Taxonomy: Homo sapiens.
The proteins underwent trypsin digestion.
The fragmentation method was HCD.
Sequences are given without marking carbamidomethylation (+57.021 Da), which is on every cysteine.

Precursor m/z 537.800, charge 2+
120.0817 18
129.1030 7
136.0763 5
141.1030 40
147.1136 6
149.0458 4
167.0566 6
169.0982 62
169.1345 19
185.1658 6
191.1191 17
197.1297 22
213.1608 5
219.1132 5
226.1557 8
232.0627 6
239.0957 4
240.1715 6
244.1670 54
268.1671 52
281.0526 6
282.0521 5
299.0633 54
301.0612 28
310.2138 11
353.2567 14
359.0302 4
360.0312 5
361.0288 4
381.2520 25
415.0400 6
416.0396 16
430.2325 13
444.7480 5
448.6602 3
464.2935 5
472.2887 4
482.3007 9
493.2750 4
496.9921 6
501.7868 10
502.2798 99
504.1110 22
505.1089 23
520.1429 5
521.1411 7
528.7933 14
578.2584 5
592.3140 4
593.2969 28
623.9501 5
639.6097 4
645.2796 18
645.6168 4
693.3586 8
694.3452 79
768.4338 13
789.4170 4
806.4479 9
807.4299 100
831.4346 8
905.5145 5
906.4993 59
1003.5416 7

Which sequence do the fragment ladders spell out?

Precursor (2+) at m/z 537.800: neutral mass 1073.585 Da.

For the y series, read from the C-terminus and start from water plus a proton (19.018):
y1 147.1136: +128.0958 = K
y2 244.1670: +97.0534 = P
y 430.2325: +186.0655 = possibly W, or A + D, or E + G (order not shown)
y 593.2969: +163.0644 = Y
y 694.3452: +101.0483 = T
y 807.4299: +113.0847 = L/I
y 906.4993: +99.0694 = V
Beyond the last y ion, up to the whole peptide (MH+): 168.09 = possibly A + P (order not shown)

b ladder, starting at 1.007 for a proton, read from the N-terminus:
b2 169.0982: +168.0909 = possibly A + P (order not shown)
b3 268.1671: +99.0689 = V
b4 381.2520: +113.0849 = L/I
b5 482.3007: +101.0487 = T
b 831.4346: +349.1339 = possibly W + Y (order not shown)
Going from the last b ion to the whole peptide (MH+ minus water): 225.15 = possibly K + P (order not shown)

These singly charged ions give only part of the sequence: <gap 168.0909>VLTY<gap 186.0655>PK. L stands for leucine or isoleucine, which have the same mass.

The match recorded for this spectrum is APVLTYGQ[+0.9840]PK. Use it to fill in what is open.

The gap of 168.0909 is AP, calculated 168.090.
The gap of 186.0655 is GQ[+0.9840], calculated 186.064.
Peptide mass: 1073.576 Da (calculated).

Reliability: firm
Explained peaks: 129.1030 -> y1-H2O+, 136.0763 -> imm. Y, 141.1030 -> a2+, 147.1136 -> y1+, 169.0982 -> b2+, 169.1345 -> internal-PV-CO, 185.1658 -> internal-VL-CO, 197.1297 -> internal-PV, 213.1608 -> internal-VL, 226.1557 -> y2-H2O+, 240.1715 -> a3+, 244.1670 -> y2+, 268.1671 -> b3+, 310.2138 -> internal-PVL, 353.2567 -> a4+, 381.2520 -> b4+, 430.2325 -> y4+, 444.7480 -> y8-H2O++, 464.2935 -> b5-H2O+, 482.3007 -> b5+, 493.2750 -> y9-H2O++, 502.2798 -> y9++, 528.7933 -> parent-H2O++, 593.2969 -> y5+, 694.3452 -> y6+, 789.4170 -> y7-H2O+, 807.4299 -> y7+, 831.4346 -> b8+, 906.4993 -> y8+